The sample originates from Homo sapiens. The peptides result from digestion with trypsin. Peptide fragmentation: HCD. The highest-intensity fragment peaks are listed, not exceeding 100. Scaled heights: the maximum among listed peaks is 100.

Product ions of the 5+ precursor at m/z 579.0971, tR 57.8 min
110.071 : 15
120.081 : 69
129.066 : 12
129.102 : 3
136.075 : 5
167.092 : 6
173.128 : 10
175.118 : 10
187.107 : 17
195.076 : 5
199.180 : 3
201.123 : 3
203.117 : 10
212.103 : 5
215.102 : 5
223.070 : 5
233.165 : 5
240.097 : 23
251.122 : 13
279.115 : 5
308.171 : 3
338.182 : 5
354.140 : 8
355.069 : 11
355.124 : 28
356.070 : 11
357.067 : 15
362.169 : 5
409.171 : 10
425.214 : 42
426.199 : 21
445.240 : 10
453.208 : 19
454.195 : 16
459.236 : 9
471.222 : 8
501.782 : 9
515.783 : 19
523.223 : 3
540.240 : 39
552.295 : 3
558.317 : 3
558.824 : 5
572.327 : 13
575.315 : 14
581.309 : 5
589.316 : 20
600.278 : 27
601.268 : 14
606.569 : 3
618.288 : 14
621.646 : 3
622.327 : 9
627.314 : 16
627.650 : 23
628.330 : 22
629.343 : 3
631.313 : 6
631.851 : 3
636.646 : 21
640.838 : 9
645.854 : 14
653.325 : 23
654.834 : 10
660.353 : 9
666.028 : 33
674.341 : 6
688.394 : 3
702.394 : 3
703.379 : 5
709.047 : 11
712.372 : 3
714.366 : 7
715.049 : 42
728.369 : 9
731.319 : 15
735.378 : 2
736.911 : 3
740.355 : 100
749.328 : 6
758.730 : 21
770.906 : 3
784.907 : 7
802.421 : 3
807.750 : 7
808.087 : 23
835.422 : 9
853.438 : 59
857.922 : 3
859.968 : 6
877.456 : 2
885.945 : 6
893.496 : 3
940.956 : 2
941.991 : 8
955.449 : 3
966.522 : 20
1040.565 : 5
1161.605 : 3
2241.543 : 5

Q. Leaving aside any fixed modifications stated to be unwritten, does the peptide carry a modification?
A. No, none to report.

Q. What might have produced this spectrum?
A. QQDVFMFLTNRHTLGHLLSLDSYR, confident

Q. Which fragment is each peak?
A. y(6) at 740.355 | immonium F at 120.081 | y(7) at 853.438 | y(3) at 425.214 | y(18)³⁺ at 715.049 | y(4) at 540.240 | y(17)³⁺ at 666.028 | b(3)-NH3 at 355.124 | b(5)-H2O at 600.278 | y(5) at 653.325 | b(2)-NH3 at 240.097 | y(16)³⁺ at 628.330 | y(19)³⁺ at 758.730 | y(8) at 966.522 | b(4)-H2O at 453.208 | internal DV-CO at 187.107 | b(4)-NH3 at 454.195 | b(6)-H2O at 731.319 | immonium H at 110.071 | b(5) at 618.288 | internal FM-CO at 251.122 | y(1) at 175.118 | internal LS-CO at 173.128 | y(7)-H2O at 835.422 | b(4) at 471.222 | y(16)²⁺ at 941.991 | b(3)-H2O at 354.140 | y(20)³⁺ at 807.750 | b(6) at 749.328 | b(15)-H2O²⁺ at 885.945 | immonium Y at 136.075 | internal FM at 279.115 | y(2) at 338.182 | internal DV at 215.102 | y(6)-NH3²⁺ at 362.169 | y(9)²⁺ at 552.295 | internal LGH at 308.171 | internal LS at 201.123 | b(14)-NH3²⁺ at 857.922